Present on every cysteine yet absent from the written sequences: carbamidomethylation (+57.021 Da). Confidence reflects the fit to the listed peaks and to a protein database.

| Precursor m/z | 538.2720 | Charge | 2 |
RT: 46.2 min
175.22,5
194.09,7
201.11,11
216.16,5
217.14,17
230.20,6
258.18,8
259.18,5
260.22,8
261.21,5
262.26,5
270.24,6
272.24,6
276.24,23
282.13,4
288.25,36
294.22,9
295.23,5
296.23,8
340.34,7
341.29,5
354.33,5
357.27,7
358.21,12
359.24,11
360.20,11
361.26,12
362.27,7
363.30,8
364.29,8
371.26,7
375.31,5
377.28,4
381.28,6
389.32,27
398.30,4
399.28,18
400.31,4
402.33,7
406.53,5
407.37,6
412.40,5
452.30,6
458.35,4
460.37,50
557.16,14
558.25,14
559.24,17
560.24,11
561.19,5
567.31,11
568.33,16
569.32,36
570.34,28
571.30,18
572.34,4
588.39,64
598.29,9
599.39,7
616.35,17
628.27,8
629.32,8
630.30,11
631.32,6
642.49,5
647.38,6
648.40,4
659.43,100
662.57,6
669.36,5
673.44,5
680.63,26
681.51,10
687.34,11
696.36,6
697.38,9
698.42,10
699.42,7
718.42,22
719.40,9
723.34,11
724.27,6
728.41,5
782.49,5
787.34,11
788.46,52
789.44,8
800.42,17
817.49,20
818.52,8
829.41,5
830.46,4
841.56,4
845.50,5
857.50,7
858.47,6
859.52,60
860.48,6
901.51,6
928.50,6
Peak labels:
m/z 175.22: y1
m/z 217.14: b2
m/z 258.18: y2-H2O
m/z 260.22: a3
m/z 270.24: b3-H2O
m/z 276.24: y2
m/z 288.25: b3
m/z 371.26: y3-H2O
m/z 389.32: y3
m/z 399.28: b4-H2O
m/z 400.31: b4-H2O 13C
m/z 460.37: y4
m/z 588.39: y5
m/z 598.29: b6-H2O
m/z 616.35: b6
m/z 659.43: y6
m/z 669.36: b7-H2O
m/z 687.34: b7
m/z 782.49: b8-H2O
m/z 788.46: y7
m/z 789.44: y7 13C
m/z 800.42: b8
m/z 841.56: y8-H2O
m/z 859.52: y8
m/z 860.48: y8 13C
m/z 901.51: b9
Putative IDs:
1. TDAEAQALTR - firm, 99%
Modifications: none
Formula: C43H74N14O18
Mass error: -1.0 ppm
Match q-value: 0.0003
From protein: Serine aminopeptidase S33 domain-containing protein (B9G79_14105, A0A1Z3NB02)
Location: 537-546
Observed mass: 1074.529 Da
Order not shown by the fragments: T1-D2

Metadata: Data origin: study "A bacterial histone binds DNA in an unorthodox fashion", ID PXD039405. The proteins underwent trypsin digestion. Fragmentation mode: CID. Fragments were measured at unit resolution, so match them within 0.5 m/z.